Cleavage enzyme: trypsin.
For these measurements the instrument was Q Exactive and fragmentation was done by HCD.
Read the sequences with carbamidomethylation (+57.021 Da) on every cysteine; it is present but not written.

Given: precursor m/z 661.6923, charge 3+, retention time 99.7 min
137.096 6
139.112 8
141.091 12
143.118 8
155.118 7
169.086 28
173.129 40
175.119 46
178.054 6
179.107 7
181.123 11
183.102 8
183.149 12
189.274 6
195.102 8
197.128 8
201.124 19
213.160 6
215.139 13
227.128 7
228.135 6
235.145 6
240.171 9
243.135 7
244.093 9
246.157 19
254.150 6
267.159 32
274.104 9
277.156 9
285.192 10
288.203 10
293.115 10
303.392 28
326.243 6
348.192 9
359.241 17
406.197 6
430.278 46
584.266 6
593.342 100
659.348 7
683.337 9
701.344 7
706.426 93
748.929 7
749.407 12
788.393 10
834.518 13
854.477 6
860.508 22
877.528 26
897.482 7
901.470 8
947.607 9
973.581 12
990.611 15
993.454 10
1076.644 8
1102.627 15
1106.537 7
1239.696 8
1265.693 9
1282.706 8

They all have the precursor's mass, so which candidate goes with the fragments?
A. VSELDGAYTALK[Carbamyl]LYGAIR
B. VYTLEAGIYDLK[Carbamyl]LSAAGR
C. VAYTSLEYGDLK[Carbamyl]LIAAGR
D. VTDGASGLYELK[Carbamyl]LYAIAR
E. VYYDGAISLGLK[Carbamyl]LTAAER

Candidate D: VTDGASGLYELK[Carbamyl]LYAIAR.

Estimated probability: 90%
Ion assignments: [(173.129, "a2"), (175.119, "y1"), (201.124, "b2"), (215.139, "int(EL-CO)"), (243.135, "int(EL)"), (244.093, "int(DGA)"), (246.157, "y2"), (274.104, "int(TDG)"), (277.156, "int(LY)"), (285.192, "int(LK[Carbamyl])"), (293.115, "int(YE)"), (348.192, "int(LYA)"), (359.241, "y3"), (406.197, "int(LYE)"), (430.278, "y4"), (593.342, "y5"), (683.337, "b8-H2O"), (701.344, "b8"), (706.426, "y6"), (860.508, "y7-NH3"), (877.528, "y7"), (973.581, "y8-NH3"), (990.611, "y8"), (993.454, "b10"), (1102.627, "y9-NH3"), (1106.537, "b11"), (1265.693, "y10-NH3"), (1282.706, "y10")]